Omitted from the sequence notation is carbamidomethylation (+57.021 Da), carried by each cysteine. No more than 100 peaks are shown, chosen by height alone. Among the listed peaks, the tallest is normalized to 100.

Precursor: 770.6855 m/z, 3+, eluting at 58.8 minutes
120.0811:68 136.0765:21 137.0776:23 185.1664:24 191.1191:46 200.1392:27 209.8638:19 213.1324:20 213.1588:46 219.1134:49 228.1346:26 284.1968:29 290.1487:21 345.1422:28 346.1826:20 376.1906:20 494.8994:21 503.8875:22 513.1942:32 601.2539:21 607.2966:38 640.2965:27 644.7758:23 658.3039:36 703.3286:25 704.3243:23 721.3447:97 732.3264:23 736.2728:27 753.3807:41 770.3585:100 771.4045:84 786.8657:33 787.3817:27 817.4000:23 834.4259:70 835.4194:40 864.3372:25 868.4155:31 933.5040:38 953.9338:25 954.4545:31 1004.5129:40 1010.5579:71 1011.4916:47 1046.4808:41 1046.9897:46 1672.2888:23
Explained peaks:
721.34: y6
834.43: y7
120.08: F immonium
219.11: b2
213.16: int VI
1046.99: y20^2+ 13C
191.12: a2
1046.48: y20^2+
1004.51: y9
933.50: y8
607.30: y5
786.87: y15^2+
868.42: y16^2+
284.20: int AVI
200.14: int IN-28
228.13: int IN
953.93: y18^2+
185.17: int VI-28
817.40: y7-17
136.08: Y immonium
290.15: b3
346.18: y3
Best candidate: FAANGNYGSETTAAVINNFNGR + a sodium ion in place of a proton (+21.982 Da) (site open), 90%
Source protein: DNA, SC005 (AO090005001484, Q2UPW2) | Position in protein: 191-212 | Protein's organism: Aspergillus oryzae | Observed mass: 2309.035 Da

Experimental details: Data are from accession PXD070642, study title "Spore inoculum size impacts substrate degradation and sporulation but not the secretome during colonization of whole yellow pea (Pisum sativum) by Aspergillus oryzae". Organisms in this study: Lathyrus oleraceus and Aspergillus oryzae RIB40. The sample: material: aqueous extract of colonized pea; time: 7 days; medium: whole yellow pea (solid-state fermentation). Proteolytic enzyme: trypsin. Instrument | Orbitrap Exploris 480.